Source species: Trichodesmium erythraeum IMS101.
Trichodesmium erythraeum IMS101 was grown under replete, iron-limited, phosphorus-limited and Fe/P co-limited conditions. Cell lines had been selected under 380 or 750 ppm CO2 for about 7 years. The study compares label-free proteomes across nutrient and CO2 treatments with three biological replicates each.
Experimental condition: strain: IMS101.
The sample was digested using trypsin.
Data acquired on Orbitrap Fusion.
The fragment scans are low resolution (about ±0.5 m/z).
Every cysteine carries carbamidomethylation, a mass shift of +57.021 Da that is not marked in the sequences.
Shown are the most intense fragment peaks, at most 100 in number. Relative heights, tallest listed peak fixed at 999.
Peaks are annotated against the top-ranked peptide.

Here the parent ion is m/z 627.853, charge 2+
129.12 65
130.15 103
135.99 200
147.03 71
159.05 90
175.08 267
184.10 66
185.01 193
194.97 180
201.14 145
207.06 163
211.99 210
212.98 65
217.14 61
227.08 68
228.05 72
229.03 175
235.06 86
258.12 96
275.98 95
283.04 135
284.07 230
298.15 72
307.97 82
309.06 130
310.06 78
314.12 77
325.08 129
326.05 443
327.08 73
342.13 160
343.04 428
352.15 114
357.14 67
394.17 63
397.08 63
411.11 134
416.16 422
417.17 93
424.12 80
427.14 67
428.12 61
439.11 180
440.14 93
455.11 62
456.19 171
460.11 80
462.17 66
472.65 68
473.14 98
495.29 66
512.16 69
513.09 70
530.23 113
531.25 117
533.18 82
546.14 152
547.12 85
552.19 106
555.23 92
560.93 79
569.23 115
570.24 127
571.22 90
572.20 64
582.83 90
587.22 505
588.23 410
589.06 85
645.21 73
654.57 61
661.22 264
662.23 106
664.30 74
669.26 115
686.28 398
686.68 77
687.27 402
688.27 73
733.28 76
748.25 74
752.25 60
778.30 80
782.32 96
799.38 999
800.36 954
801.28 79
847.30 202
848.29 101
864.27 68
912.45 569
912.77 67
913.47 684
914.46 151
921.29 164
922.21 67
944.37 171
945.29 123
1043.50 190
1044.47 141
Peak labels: 799.38: y8+, 912.45: y9+, 587.22: y6+, 326.05: b3-NH3+, 343.04: b3+, 416.16: y4+, 686.28: y7+, 175.08: y1+, 211.99: b2+, 1043.50: y10+, 194.97: b2-NH3+, 439.11: b4-NH3+, 456.19: b4+, 342.13: y3-NH3+, 1044.47: y10+ 13C, 325.08: b3-H2O+, 570.24: y6-NH3+, 669.26: y7-NH3+, 569.23: b5+, 530.23: y5+, 552.19: b5-NH3+, 782.32: y8-NH3+, 417.17: y4+ 13C, 513.09: y5-NH3+, 512.16: y5-H2O+, 184.10: a2+
Best hit: NPMILVGNGALR
Match confidence: 99%
Formula: C54H95N17O15S
Explained intensity: 40%
Bonds covered: 8 of 11
Protein match: Acetolactate synthase, large subunit (Tery_1928, Q113Z1)
Organism: Trichodesmium erythraeum
Order not fixed by the main ion series: N1-P2, G9-L11